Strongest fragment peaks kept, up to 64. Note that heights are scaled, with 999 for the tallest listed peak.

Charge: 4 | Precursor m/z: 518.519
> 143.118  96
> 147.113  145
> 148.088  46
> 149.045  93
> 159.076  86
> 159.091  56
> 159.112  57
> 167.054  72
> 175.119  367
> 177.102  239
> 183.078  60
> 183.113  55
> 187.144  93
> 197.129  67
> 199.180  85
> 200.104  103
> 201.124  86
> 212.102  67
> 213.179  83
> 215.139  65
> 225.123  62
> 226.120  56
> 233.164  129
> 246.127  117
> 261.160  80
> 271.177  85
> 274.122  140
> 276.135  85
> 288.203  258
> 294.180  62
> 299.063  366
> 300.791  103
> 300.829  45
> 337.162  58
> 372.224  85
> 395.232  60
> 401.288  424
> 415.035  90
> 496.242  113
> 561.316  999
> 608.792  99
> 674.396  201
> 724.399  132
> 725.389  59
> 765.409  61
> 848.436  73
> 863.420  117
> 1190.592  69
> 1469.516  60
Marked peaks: 175.119 is y1, 183.078 is b2-NH3, 200.104 is b2, 246.127 is internal LC(cam)-CO, 271.177 is y2-NH3, 274.122 is internal LC(cam), 276.135 is internal FQ, 288.203 is y2, 337.162 is b3, 401.288 is y3, 496.242 is b8 2+, 561.316 is y4, 608.792 is b11-H2O 2+, 674.396 is y5, 863.420 is b7
Top hit: AQHELHFQAATYLC(cam)LLR
Confidence in the match: 0.99
Mods: carbamidomethylation on C14 | Molecular formula: C93H143N27O25S | Calculated mass: 2070.0469 Da | Backbone bonds with an ion: 9 of 16 | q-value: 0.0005 | Precursor neutral mass: 2070.047 Da

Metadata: The material is from Rattus norvegicus. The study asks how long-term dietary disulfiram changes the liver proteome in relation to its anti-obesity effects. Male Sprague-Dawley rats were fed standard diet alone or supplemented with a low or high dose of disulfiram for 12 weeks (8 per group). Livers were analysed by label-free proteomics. Recorded for this sample: strain: Sprague-Dawley; material: liver; treatment: disulfiram; dose: 100 mg/kg body weight; medium: standard diet; time: 12 weeks. The proteins had been digested by trypsin. Peptides were fragmented with HCD and the spectra were recorded on Q Exactive.